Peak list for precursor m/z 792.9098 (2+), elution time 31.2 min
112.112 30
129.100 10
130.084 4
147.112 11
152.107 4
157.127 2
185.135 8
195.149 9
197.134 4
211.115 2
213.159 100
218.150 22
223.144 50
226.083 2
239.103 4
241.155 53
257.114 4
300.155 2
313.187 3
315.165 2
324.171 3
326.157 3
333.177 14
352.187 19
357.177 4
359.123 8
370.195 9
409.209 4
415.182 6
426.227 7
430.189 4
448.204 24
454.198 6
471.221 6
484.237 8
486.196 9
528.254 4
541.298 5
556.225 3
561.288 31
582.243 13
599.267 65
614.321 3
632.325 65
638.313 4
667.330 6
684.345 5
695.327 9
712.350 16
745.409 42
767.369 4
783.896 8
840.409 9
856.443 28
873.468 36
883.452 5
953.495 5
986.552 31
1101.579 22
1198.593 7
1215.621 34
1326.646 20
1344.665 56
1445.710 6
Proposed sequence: [+26.0157]-ITENDIQIALDDAK, 0.80
Labelled peaks: 112.112 -> a1, 130.084 -> y1-NH3, 147.112 -> y1, 213.159 -> a2, 218.150 -> y2, 223.144 -> b2-H2O, 241.155 -> b2, 300.155 -> ALD internal, 313.187 -> QIA internal, 315.165 -> y3-H2O, 333.177 -> y3, 352.187 -> b3-H2O, 357.177 -> DIQ internal, 359.123 -> END internal, 370.195 -> b3, 415.182 -> ALDD internal, 430.189 -> y4-H2O, 448.204 -> y4, 471.221 -> NDIQ internal, 484.237 -> b4, 561.288 -> y5, 582.243 -> b5-NH3, 599.267 -> b5, 614.321 -> y6-H2O, 632.325 -> y6, 695.327 -> b6-NH3, 712.350 -> b6, 745.409 -> y7, 840.409 -> b7, 856.443 -> y8-NH3, 873.468 -> y8, 953.495 -> b8, 986.552 -> y9, 1101.579 -> y10, 1198.593 -> y11-NH3, 1215.621 -> y11, 1326.646 -> y12-H2O, 1344.665 -> y12, 1445.710 -> y13

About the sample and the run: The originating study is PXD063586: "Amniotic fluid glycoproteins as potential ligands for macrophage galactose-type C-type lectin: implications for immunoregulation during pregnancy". Sample organism: Homo sapiens. Experimental condition: material: amniotic fluid. The enzyme used for digestion was trypsin. These spectra were measured on Orbitrap Exploris 480.